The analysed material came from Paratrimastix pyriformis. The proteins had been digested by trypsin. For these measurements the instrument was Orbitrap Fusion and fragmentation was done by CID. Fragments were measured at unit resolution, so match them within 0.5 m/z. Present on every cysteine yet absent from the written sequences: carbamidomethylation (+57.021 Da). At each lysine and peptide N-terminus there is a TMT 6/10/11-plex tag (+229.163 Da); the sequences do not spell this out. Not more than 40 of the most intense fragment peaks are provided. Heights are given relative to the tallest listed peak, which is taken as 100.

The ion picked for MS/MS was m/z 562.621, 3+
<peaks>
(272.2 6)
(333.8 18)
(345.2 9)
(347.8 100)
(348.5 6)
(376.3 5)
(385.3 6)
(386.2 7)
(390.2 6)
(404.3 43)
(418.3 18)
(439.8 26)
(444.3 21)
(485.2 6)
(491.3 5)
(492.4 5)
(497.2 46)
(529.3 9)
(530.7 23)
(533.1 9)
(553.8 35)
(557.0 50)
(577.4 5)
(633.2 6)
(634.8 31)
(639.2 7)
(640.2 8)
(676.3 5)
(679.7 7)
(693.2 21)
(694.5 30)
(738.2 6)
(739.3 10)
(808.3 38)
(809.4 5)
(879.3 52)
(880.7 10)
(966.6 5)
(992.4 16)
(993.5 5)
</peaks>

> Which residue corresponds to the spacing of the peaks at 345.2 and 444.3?
That is a gap of 99.1, so it matches valine (V) (residue mass 99.1).

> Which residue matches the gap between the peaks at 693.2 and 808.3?
The observed gap, 115.1, agrees with the residue mass of aspartate (D), 115.0.

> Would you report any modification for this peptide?
No, nothing to report.

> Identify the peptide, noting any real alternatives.
DVLHLADCDTAAR
Match confidence: almost certain, 99%
Also possible: none found

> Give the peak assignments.
418.3 y(4), 533.1 y(5), 693.2 y(6), 808.3 y(7), 879.3 y(8), 992.4 y(9), 345.2 b(1), 444.3 b(2), 694.5 b(4), 404.3 b(5)(2+), 439.8 b(6)(2+), 577.4 b(8)(2+), 634.8 b(9)(2+), 529.3 a(3), 809.4 y(7) 13C

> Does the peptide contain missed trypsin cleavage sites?
No, none.